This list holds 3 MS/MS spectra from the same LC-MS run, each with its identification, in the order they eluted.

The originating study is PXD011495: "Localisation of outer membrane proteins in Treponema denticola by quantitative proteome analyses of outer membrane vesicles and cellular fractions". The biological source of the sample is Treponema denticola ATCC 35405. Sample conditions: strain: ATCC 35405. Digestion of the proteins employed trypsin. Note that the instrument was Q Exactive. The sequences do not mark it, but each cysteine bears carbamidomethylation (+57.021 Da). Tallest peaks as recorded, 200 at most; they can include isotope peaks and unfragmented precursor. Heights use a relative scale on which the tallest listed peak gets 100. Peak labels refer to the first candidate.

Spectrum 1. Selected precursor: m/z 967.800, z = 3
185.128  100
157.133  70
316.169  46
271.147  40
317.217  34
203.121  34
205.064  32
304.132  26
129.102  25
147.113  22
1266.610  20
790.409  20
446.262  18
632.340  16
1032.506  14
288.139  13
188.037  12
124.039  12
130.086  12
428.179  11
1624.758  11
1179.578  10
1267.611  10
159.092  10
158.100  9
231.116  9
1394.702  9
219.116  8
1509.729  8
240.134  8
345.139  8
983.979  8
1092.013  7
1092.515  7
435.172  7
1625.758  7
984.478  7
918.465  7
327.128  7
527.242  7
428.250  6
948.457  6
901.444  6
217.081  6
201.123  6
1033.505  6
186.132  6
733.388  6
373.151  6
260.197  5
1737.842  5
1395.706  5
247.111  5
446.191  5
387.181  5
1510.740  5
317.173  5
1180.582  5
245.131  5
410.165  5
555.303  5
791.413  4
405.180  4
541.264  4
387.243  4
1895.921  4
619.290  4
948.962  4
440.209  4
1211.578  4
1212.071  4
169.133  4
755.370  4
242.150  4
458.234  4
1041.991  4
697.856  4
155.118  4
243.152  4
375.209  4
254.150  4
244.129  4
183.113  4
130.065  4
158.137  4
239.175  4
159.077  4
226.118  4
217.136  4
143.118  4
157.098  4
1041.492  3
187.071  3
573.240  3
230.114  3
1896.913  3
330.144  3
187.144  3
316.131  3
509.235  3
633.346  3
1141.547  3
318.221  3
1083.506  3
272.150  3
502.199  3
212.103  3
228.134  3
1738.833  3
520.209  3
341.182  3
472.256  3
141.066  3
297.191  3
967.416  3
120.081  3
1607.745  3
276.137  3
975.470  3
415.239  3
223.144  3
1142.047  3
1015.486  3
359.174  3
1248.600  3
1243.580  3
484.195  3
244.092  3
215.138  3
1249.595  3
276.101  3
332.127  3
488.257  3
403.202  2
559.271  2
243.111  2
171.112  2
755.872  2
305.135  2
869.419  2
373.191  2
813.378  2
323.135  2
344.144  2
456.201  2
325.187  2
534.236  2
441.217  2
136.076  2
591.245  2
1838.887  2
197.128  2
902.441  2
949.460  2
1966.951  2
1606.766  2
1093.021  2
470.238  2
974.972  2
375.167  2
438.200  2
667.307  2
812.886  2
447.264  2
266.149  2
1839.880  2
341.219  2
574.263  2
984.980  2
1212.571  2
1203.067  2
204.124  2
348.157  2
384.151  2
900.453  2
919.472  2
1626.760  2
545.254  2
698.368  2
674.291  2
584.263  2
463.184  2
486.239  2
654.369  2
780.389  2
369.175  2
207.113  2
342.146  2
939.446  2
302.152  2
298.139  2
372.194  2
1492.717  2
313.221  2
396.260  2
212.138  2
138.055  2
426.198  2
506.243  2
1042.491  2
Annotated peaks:
y1	147.11
y2	260.20
y3	317.22
y4	446.26
y5	632.34
y6	733.39
y7	790.41
y8	918.47
y9	1032.51
y10	1179.58
y11	1266.61
y12	1394.70
y12 2+	697.86
y13	1509.73
y13 2+	755.37
y14	1624.76
y14 2+	812.89
y15	1737.84
y15 2+	869.42
y16	1838.89
y17	1895.92
y17 2+	948.46
y18	1966.95
y18 2+	983.98
y19 2+	1041.49
y20 2+	1092.01
y21 2+	1141.55
y23 2+	1243.58
b2	185.13
b3	316.17
b4	415.24
b5	472.26
b6	619.29
y1-H2O	129.10
y1-NH3	130.09
y4-H2O	428.25
y8-H2O	900.45
y8-NH3	901.44
y9-NH3	1015.49
y11-H2O	1248.60
y13-NH3	1492.72
y14-NH3	1607.75
y17-H2O 2+	939.45
y18-H2O 2+	974.97
y18-NH3 2+	975.47
y20-NH3 2+	1083.51
y23-CH4SO 2+	1211.58
a2	157.13
a4	387.24
internal GT-H2O	141.07
internal GI-CO	143.12
internal VG	157.10
internal GT	159.08
internal GI	171.11
internal VT-H2O	183.11
internal DA	187.07
internal TI-CO	187.14
internal TI-H2O	197.13
internal VT	201.12
internal MV-CO	203.12
internal GM[+15.9949]	205.06
internal AGT-H2O	212.10
internal TI	215.14
internal TD	217.08
internal LM-CO	217.14
internal M[+15.9949]V-CO	219.12
internal AGT	230.11
internal MV	231.12
internal NQ	243.11
internal DAG	244.09
internal DK	244.13
internal LM	245.13
internal M[+15.9949]V	247.11
internal MVG	288.14
internal VGM[+15.9949]	304.13
internal WE	316.13
internal IDD	344.14
internal TDAG	345.14
internal M[+15.9949]VT	348.16
internal WEG	373.15
internal VGM[+15.9949]V	403.20
internal GM[+15.9949]VT	405.18
internal MVGM[+15.9949]	435.17
internal DDKS	446.19
internal M[+15.9949]VTD	463.18
immonium F	120.08
immonium W	159.09
a2 isotope	158.14
b2 isotope	186.13
internal MV-CO isotope	204.12
internal VGM[+15.9949] isotope	305.14
b3 isotope	317.17
y3 isotope	318.22
y4 isotope	447.26
y5 isotope	633.35
y13 2+ isotope	755.87
y7 isotope	791.41
y8-NH3 isotope	902.44
y8 isotope	919.47
y17 2+ isotope	948.96
y17 2+ 2nd isotope	949.46
y18 2+ isotope	984.48
y18 2+ 2nd isotope	984.98
y9 isotope	1033.51
y19 2+ isotope	1041.99
y19 2+ 2nd isotope	1042.49
y20 2+ isotope	1092.52
y20 2+ 2nd isotope	1093.02
y21 2+ isotope	1142.05
y10 isotope	1180.58
y23-CH4SO 2+ isotope	1212.07
y23-CH4SO 2+ 2nd isotope	1212.57
y11-H2O isotope	1249.60
y11 isotope	1267.61
y12 isotope	1395.71
y13 isotope	1510.74
y14 isotope	1625.76
y14 2nd isotope	1626.76
y15 isotope	1738.83
y16 isotope	1839.88
y17 isotope	1896.91
Candidates:
1. ALMVGM[+15.9949]VTDAGTIDDKSFNQGTWEGIK isolated at M+1 (0.99)
Chemical formula: C125H198N32O43S2
Bonds covered: 25 of 26

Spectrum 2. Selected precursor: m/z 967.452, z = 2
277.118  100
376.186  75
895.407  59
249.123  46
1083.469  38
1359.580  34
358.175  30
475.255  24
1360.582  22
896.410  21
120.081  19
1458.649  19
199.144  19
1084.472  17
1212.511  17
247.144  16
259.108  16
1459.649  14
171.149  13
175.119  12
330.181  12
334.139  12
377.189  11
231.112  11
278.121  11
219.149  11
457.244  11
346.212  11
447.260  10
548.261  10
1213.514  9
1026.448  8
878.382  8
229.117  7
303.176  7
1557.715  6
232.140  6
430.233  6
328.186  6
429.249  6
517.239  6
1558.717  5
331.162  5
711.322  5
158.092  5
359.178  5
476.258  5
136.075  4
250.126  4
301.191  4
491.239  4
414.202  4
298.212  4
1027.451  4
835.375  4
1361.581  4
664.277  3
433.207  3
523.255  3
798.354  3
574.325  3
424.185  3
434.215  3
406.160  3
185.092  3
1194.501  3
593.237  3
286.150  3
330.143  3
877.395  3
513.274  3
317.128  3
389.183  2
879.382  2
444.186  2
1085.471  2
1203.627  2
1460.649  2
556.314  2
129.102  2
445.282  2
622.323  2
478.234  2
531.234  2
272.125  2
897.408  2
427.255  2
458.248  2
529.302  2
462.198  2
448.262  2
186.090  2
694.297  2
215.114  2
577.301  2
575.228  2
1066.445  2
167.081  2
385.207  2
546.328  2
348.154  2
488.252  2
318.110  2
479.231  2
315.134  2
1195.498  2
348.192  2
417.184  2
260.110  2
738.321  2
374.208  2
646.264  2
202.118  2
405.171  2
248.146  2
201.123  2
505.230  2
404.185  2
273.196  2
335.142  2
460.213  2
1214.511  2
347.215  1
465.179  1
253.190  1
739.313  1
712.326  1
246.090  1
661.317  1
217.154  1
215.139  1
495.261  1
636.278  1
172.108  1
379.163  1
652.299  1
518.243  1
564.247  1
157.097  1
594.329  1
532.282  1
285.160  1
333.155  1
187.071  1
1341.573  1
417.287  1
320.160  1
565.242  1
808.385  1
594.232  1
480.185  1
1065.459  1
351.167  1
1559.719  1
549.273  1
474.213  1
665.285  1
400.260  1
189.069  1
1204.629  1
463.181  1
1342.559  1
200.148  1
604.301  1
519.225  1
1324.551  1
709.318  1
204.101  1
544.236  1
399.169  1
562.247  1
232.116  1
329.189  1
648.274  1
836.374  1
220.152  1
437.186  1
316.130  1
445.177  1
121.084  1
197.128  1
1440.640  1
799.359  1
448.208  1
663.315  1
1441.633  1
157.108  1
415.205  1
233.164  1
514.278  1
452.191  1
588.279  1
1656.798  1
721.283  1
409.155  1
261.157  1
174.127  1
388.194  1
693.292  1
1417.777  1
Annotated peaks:
y1	175.12
y2	232.14
y3	303.18
y5	491.24
y6	548.26
y7	711.32
y8	798.35
y9	895.41
y9 2+	448.21
y10	1026.45
y11	1083.47
y12	1212.51
y13	1359.58
y14	1458.65
y15	1557.72
y16	1656.80
b2	277.12
b3	376.19
b4	475.26
b5	574.33
y1-H2O	157.11
y1-NH3	158.09
y2-NH3	215.11
y3-NH3	286.15
y5-NH3	474.21
y6-NH3	531.23
y7-NH3	694.30
y9-H2O	877.40
y9-NH3	878.38
y11-H2O	1065.46
y11-NH3	1066.45
y12-H2O	1194.50
y13-H2O	1341.57
y13-NH3	1342.56
y14-H2O	1440.64
b2-H2O	259.11
b3-H2O	358.18
b4-H2O	457.24
b5-H2O	556.31
a2	249.12
a3	348.19
a4	447.26
a5	546.33
internal PS-CO	157.10
internal PS-H2O	167.08
internal VV-CO	171.15
internal PS	185.09
internal EG	187.07
internal GM	189.07
internal VV	199.14
internal FV-CO	219.15
internal GGM	246.09
internal FV	247.14
internal VVV	298.21
internal MPS	316.13
internal GGMA	317.13
internal EGM	318.11
internal PSY-H2O	330.14
internal FEG	334.14
internal FVV	346.21
internal PSY	348.15
internal YGGM	409.16
internal VFEG	433.21
internal FVVV	445.28
internal PSYGG	462.20
internal FEGM	465.18
internal PSYGGM	593.24
immonium F	120.08
immonium Y	136.08
immonium F isotope	121.08
internal VV isotope	200.15
internal FV-CO isotope	220.15
internal FV isotope	248.15
a2 isotope	250.13
b2-H2O isotope	260.11
b2 isotope	278.12
internal FEG isotope	335.14
internal FVV isotope	347.22
b3-H2O isotope	359.18
b3 isotope	377.19
a4 isotope	448.26
b4-H2O isotope	458.25
b4 isotope	476.26
y7 isotope	712.33
y8 isotope	799.36
y9-NH3 isotope	879.38
y9 isotope	896.41
y9 2nd isotope	897.41
y10 isotope	1027.45
y11 isotope	1084.47
y11 2nd isotope	1085.47
y12-H2O isotope	1195.50
y12 isotope	1213.51
y12 2nd isotope	1214.51
y13 isotope	1360.58
y13 2nd isotope	1361.58
y14-H2O isotope	1441.63
y14 isotope	1459.65
y14 2nd isotope	1460.65
y15 isotope	1558.72
y15 2nd isotope	1559.72
Candidates:
1. EFVVVFEGMPSYGGMAGR isolated at M+1 (0.99)
Chemical formula: C87H129N21O25S2
Bonds covered: 15 of 17

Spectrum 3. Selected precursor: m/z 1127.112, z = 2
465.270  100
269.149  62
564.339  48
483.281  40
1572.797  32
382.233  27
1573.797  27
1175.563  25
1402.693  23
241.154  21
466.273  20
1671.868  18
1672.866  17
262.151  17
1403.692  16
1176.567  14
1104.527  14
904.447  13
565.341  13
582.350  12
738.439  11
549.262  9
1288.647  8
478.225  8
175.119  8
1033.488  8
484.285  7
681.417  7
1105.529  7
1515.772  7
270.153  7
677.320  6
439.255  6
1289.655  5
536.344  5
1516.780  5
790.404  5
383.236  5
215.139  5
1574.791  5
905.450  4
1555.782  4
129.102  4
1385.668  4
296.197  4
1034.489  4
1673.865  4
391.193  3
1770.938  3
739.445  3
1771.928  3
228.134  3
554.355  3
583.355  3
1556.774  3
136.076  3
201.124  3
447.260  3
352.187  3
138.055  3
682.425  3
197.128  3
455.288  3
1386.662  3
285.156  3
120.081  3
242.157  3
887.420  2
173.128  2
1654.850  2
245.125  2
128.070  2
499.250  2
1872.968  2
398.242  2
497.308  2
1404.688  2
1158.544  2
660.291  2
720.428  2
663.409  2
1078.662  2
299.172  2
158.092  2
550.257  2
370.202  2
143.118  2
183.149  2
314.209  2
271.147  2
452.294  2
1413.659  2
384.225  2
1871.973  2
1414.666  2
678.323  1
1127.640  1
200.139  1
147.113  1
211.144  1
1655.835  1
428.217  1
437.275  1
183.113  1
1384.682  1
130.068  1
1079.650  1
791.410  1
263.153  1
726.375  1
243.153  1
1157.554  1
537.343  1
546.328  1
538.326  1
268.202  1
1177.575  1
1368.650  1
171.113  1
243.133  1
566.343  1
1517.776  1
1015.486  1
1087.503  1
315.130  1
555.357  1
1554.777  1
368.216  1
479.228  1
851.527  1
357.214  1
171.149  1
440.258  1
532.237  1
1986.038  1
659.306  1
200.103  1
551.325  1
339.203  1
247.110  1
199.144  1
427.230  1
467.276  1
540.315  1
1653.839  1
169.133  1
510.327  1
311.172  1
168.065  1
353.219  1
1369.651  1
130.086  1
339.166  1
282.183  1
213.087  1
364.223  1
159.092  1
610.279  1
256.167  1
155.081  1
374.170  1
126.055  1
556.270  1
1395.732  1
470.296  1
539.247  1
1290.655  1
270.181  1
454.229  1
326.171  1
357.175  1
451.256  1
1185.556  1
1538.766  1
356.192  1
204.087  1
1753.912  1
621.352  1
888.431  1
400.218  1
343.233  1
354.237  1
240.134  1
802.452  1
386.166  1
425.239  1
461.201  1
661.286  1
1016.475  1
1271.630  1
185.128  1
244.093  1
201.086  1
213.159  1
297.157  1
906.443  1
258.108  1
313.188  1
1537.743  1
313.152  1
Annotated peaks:
y1	175.12
y2	262.15
y3	391.19
y4	478.23
y5	549.26
y6	677.32
y7	790.40
y8	904.45
y9	1033.49
y10	1104.53
y11	1175.56
y12	1288.65
y13	1402.69
y14	1515.77
y15	1572.80
y16	1671.87
y17	1770.94
y18	1871.97
b2	269.15
b3	382.23
b4	483.28
b5	582.35
b6	681.42
b7	738.44
b8	851.53
y1-NH3	158.09
y2-NH3	245.13
y3-NH3	374.17
y4-NH3	461.20
y5-NH3	532.24
y6-H2O	659.31
y6-NH3	660.29
y8-NH3	887.42
y9-H2O	1015.49
y10-NH3	1087.50
y11-H2O	1157.55
y11-NH3	1158.54
y12-NH3	1271.63
y13-H2O	1384.68
y13-NH3	1385.67
y15-H2O	1554.78
y15-NH3	1555.78
y16-NH3	1654.85
y17-NH3	1753.91
b3-H2O	364.22
b4-H2O	465.27
b5-H2O	564.34
b6-H2O	663.41
b7-H2O	720.43
a2	241.15
a3	354.24
a4	455.29
a5	554.36
internal GI-CO	143.12
internal GI	171.11
internal VV-CO	171.15
internal TV-CO	173.13
internal TV-H2O	183.11
internal IA	185.13
internal LT-H2O	197.13
internal VV	199.14
internal QA	200.10
internal IN-CO	200.14
internal AE	201.09
internal TV	201.12
internal LT	215.14
internal IN	228.13
internal EL	243.13
internal EN	244.09
internal VVG	256.17
internal VGI	270.18
internal GIN	285.16
internal LTV-H2O	296.20
internal NIA	299.17
internal LQA	313.19
internal LTV	314.21
internal AEN	315.13
internal ENL-H2O	339.17
internal NLQ	356.19
internal ENL	357.18
internal TVVG	357.21
internal VGIN	384.23
internal AAEN	386.17
internal GINI	398.24
internal LQAS	400.22
internal NLQA	427.23
internal AENL	428.22
a2 isotope	242.16
y2 isotope	263.15
b2 isotope	270.15
b3 isotope	383.24
b4-H2O isotope	466.27
b4-H2O 2nd isotope	467.28
y4 isotope	479.23
b4 isotope	484.29
a5 isotope	555.36
b5-H2O isotope	565.34
b5-H2O 2nd isotope	566.34
b5 isotope	583.36
y6 isotope	678.32
b6 isotope	682.43
b7 isotope	739.45
y7 isotope	791.41
y8-NH3 isotope	888.43
y8 isotope	905.45
y9 isotope	1034.49
y10 isotope	1105.53
y11 isotope	1176.57
y11 2nd isotope	1177.58
y12 isotope	1289.66
y12 2nd isotope	1290.66
y13-NH3 isotope	1386.66
y13 isotope	1403.69
y13 2nd isotope	1404.69
y14 isotope	1516.78
y14 2nd isotope	1517.78
y15-NH3 isotope	1556.77
y15 isotope	1573.80
y15 2nd isotope	1574.79
y16 isotope	1672.87
y16 2nd isotope	1673.87
y17 isotope	1771.93
y18 isotope	1872.97
Candidates:
1. [+26.0157]-LELTVVGINIAAENLQASESR (0.90)
Bonds covered: 19 of 20